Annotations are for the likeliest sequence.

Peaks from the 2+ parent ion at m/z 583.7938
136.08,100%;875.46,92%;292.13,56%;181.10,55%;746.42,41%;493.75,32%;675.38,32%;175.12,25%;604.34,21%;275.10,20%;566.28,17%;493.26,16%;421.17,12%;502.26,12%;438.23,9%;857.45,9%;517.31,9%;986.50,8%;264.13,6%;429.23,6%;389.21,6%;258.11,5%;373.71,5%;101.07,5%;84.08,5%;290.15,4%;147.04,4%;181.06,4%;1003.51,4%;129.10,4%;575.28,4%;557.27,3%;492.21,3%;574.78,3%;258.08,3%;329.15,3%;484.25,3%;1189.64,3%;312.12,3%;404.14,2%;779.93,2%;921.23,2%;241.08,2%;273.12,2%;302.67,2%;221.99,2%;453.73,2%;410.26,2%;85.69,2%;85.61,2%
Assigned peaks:
84.08  imm. K-NH3
101.07  imm. Q
136.08  imm. Y
175.12  y1
258.11  int. QE
264.13  a2
273.12  y2-NH3
275.10  b2-NH3
290.15  y2
292.13  b2
302.67  y5(2+)
329.15  int. QEA
373.71  y7(2+)
389.21  y3
404.14  b3-NH3
421.17  b3
429.23  y8-H2O(2+)
438.23  y8(2+)
492.21  b4
493.26  y9-H2O(2+)
493.75  y9-NH3(2+)
502.26  y9(2+)
517.31  y4
575.28  parent-NH3(2+)
604.34  y5
675.38  y6
746.42  y7
857.45  y8-H2O
875.46  y8
986.50  y9-NH3
1003.51  y9
Best hit: YQEAASKVDR
Estimated confidence: high
Modified residues: none | Chemical formula: C49H79N15O18 | Theoretical neutral mass: 1165.5728 Da | Mass error: +0.3 ppm | Cleavages seen: 9 of 9 | Protein: Large ribosomal subunit protein uL1 (rplA, P66091) | Position in protein: 8-17 | Organism: Staphylococcus aureus | Observed mass: 1165.573 Da | Order taken from the database: none

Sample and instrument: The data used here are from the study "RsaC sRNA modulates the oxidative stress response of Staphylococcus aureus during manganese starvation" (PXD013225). Source species: Staphylococcus aureus. The enzyme used for digestion was trypsin.